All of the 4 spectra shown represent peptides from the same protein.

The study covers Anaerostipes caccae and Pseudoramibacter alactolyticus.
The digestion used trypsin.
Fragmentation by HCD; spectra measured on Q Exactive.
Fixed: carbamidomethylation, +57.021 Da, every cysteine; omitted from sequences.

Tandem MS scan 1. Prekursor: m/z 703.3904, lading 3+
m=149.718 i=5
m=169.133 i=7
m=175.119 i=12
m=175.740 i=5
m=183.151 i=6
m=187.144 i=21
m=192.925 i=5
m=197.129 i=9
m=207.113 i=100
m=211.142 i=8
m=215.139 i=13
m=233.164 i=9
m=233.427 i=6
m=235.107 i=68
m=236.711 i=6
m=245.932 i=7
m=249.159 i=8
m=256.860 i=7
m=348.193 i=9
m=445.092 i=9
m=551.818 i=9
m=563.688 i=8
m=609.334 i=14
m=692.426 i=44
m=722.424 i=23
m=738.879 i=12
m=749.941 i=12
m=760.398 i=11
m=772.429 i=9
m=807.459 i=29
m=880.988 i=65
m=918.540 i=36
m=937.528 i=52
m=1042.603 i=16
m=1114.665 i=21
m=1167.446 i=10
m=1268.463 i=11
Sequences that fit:
* AYLFDDLRPVPVLSFTVR (99%)
Marked peaks: 207.113 = a2, 235.107 = b2, 880.988 = y15++, 937.528 = y16++, 692.426 = y12++, 918.540 = y8, 807.459 = y14++, 722.424 = y6, 1114.665 = y10, 609.334 = y5, 749.941 = y13++, 175.119 = y1, 197.129 = internal-PV, 348.193 = b3, 169.133 = internal-PV-CO

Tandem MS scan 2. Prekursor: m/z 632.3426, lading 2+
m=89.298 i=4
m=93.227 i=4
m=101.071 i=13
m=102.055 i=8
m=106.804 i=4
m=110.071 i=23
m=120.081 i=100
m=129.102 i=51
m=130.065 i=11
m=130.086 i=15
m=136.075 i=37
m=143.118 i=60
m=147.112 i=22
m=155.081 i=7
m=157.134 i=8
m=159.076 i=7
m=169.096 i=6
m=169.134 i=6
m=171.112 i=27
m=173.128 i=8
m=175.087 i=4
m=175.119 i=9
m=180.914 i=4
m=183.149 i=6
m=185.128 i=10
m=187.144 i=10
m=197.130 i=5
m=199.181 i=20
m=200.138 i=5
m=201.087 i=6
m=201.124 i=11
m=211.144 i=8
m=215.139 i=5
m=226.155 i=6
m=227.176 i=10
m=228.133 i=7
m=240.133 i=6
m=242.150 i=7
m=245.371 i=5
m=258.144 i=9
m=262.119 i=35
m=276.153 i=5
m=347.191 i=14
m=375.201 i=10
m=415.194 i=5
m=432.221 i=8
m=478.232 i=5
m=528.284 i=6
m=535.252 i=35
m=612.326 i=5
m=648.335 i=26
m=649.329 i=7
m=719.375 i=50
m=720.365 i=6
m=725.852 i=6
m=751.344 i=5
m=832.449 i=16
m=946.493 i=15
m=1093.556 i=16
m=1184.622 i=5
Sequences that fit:
* AVFNIAIGMAEK (99%)
Marked peaks: 120.081 = imm(F), 143.118 = a2, 129.102 = y1-H2O, 719.375 = y7, 262.119 = internal-FN, 535.252 = y5, 171.112 = b2, 648.335 = y6, 147.112 = y1, 1093.556 = y10, 832.449 = y8, 946.493 = y9, 130.086 = y1-NH3, 347.191 = y3, 375.201 = internal-FNI, 185.128 = internal-IA, 258.144 = y2-H2O, 157.134 = internal-IA-CO, 432.221 = b4, 102.055 = imm(E), 228.133 = internal-NI, 242.150 = internal-AIG, 201.087 = internal-AE, 528.284 = b5-NH3, 276.153 = y2, 478.232 = y4, 415.194 = b4-NH3, 200.138 = internal-NI-CO

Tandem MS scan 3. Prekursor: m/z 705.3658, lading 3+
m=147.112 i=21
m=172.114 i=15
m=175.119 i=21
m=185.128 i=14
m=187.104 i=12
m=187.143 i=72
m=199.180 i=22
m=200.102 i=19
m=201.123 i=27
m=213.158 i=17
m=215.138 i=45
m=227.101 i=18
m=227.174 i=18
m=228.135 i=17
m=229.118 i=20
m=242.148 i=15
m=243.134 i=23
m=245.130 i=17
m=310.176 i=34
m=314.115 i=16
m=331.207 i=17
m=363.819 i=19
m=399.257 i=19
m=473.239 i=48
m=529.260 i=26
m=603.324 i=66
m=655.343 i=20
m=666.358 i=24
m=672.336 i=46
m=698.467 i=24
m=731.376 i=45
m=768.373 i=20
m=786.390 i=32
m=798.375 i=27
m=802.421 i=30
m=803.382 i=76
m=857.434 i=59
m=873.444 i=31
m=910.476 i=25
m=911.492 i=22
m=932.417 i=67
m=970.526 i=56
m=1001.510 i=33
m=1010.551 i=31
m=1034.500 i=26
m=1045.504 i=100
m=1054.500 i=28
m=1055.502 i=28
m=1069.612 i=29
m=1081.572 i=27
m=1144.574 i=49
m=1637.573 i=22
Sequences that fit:
* DKDAVVASALVIEMAQYYK (99%)
Marked peaks: 1045.504 = y8, 803.382 = y6, 932.417 = y7, 857.434 = b9, 970.526 = b10, 1144.574 = y9, 473.239 = y3, 672.336 = y5, 310.176 = y2, 786.390 = b8, 529.260 = b5, 147.112 = y1, 227.101 = b2-NH3

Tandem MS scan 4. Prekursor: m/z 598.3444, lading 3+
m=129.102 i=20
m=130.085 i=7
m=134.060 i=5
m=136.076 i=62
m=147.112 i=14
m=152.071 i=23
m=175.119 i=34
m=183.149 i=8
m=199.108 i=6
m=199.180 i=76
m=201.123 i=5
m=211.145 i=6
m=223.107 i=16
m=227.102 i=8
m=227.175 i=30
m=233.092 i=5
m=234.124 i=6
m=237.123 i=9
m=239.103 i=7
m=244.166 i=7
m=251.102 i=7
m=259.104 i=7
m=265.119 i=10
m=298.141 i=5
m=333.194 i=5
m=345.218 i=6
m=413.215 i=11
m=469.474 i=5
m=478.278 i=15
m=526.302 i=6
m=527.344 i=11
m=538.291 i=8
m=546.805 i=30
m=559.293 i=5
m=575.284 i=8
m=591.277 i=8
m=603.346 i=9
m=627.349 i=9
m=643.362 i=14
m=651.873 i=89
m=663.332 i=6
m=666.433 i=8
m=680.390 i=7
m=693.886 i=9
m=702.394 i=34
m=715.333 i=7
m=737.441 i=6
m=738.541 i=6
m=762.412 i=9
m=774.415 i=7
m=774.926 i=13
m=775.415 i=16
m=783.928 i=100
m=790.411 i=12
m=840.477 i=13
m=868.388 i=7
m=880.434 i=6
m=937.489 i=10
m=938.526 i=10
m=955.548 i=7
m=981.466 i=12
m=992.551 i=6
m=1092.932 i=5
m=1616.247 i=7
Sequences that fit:
* IIYTPLHGSGNIPVRR (99%)
Marked peaks: 783.928 = y14++, 651.873 = y12++, 199.180 = a2, 136.076 = imm(Y), 702.394 = y13++, 175.119 = y1, 546.805 = y10++, 227.175 = b2, 775.415 = y14-NH3++, 478.278 = y9++, 643.362 = y12-NH3++, 774.926 = y14-H2O++, 840.477 = y15++, 527.344 = y4, 265.119 = internal-YT, 938.526 = y9-NH3, 693.886 = y13-NH3++, 603.346 = y11++, 237.123 = internal-YT-CO, 538.291 = y10-NH3++, 183.149 = internal-PL-CO, 955.548 = y9, 259.104 = internal-SGN, 737.441 = y6-NH3, 211.145 = internal-PL, 199.108 = internal-TP

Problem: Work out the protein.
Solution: phosphoglucomutase (alpha-D-glucose-1,6-bisphosphate-dependent) (HMP0721_1750, E6MIB5, Pseudoramibacter alactolyticus).

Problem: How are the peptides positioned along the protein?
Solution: AYLFDDLRPVPVLSFTVR (115-132), IIYTPLHGSGNIPVRR (224-239), AVFNIAIGMAEK (274-285), DKDAVVASALVIEMAQYYK (404-422).

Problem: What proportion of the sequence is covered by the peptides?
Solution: In residues: 65 of 563, or 12%.